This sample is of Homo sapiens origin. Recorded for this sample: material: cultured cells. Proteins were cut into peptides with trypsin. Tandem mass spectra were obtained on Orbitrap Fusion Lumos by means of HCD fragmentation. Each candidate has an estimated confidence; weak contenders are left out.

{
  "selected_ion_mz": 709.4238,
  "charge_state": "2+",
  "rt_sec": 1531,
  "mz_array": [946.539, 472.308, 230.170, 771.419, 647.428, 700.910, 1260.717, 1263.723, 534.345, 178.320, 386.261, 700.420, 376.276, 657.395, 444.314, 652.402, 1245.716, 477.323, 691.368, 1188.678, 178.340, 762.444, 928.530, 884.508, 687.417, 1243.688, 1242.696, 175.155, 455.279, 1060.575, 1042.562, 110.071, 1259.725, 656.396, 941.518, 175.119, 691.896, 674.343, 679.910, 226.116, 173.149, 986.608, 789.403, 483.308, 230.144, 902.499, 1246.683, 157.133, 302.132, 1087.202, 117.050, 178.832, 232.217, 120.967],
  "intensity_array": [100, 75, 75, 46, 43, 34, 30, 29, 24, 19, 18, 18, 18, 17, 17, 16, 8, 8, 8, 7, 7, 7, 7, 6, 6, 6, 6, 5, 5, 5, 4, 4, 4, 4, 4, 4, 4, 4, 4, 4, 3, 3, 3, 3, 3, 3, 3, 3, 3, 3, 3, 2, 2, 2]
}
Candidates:
#1 NK[+229.1629]PSDLGTK[+229.1629] (prob. 0.99)
PTMs: a TMT 6/10/11-plex tag on K2 and a TMT 6/10/11-plex tag on K9 | Theoretical neutral mass: 1416.8342 Da | Share of listed intensity explained: 67% | Bonds covered: 7 of 8 | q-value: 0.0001 | Taxon: Homo sapiens
What each peak is: 230.170 -> whole tag | 376.276 -> y(1) | 444.314 -> a(2) | 455.279 -> b(2)-NH3 | 472.308 -> b(2) | 477.323 -> y(2) | 534.345 -> y(3) | 647.428 -> y(4) | 652.402 -> y(8)^2 | 656.396 -> b(4) | 700.420 -> precursor-H2O^2 | 700.910 -> precursor-NH3^2 | 771.419 -> b(5) | 884.508 -> b(6) | 928.530 -> y(7)-H2O | 941.518 -> b(7) | 946.539 -> y(7) | 1042.562 -> b(8)